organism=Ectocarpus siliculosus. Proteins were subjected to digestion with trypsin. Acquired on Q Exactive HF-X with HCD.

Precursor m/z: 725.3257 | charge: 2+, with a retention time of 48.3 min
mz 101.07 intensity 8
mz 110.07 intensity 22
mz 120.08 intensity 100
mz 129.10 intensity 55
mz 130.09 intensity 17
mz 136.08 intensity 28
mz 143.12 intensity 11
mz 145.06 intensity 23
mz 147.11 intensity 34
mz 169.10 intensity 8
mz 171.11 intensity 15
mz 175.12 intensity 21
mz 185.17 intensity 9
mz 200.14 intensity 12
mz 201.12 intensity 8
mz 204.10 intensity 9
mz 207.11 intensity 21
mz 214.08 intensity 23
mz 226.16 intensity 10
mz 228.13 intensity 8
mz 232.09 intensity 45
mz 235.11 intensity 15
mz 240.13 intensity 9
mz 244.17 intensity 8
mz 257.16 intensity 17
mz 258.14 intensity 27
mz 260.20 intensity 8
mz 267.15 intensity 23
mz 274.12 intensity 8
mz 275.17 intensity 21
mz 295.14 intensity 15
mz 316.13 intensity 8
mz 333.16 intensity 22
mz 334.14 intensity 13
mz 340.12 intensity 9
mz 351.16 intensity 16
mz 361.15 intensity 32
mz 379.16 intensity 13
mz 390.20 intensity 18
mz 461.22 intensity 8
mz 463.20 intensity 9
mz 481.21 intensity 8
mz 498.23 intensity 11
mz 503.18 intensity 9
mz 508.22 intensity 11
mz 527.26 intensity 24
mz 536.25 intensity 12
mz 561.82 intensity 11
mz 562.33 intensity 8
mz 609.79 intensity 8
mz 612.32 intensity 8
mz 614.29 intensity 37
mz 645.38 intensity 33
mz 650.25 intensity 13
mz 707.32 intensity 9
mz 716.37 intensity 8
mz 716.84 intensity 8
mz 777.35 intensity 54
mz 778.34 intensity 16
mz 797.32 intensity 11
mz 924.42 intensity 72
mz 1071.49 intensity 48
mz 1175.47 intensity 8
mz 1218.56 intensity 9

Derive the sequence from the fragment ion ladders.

For the precursor at m/z 725.3257 in charge state 2+, the neutral mass is 1448.637 Da.

Stepping through the y ions from the C-terminus, beginning from water plus a proton (19.018):
y1 147.11: +128.09 = K
y2 275.17: +128.06 = Q
y3 390.20: +115.03 = D
y4 527.26: +137.06 = H
y5 614.29: +87.03 = S
y6 777.35: +163.06 = Y
y7 924.42: +147.07 = F
y8 1071.49: +147.07 = F
y9 1218.56: +147.07 = F
The last y ion falls 231.08 short of MH+, which corresponds to a gap, perhaps A + C(+57.02)

b ladder (N-terminus first), start = proton (1.007):
b2 145.06: +144.05 = a gap, perhaps G + S
b3 232.09: +87.03 = S
b4 379.16: +147.07 = F
b? 1175.47: +796.31 = an open gap
Mass difference, last b ion to MH+ minus H2O: 256.16 = a gap, perhaps K + Q

The steps fix {144.05}SFFFYSHDQK, where a mass stands for residues that they leave open.

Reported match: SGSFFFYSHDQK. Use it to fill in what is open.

Gap 144.05 -> SG (144.053)
Calculated mass 1448.636 Da; observed 1448.637 Da.

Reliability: confident
Fragment ions: 101.07 imm Q | 110.07 imm H | 120.08 imm F | 129.10 y1-H2O | 130.09 y1-NH3 | 136.08 imm Y | 145.06 b2 | 147.11 y1 | 204.10 a3 | 207.11 SF-CO internal | 214.08 b3-H2O | 232.09 b3 | 235.11 SF internal | 257.16 y2-H2O | 258.14 y2-NH3 | 267.15 FF-CO internal | 275.17 y2 | 295.14 FF internal | 340.12 SHD internal | 351.16 a4 | 361.15 b4-H2O | 379.16 b4 | 390.20 y3 | 503.18 YSHD internal | 508.22 b5-H2O | 527.26 y4 | 536.25 y8^2+ | 614.29 y5 | 777.35 y6 | 924.42 y7 | 1071.49 y8 | 1175.47 b10 | 1218.56 y9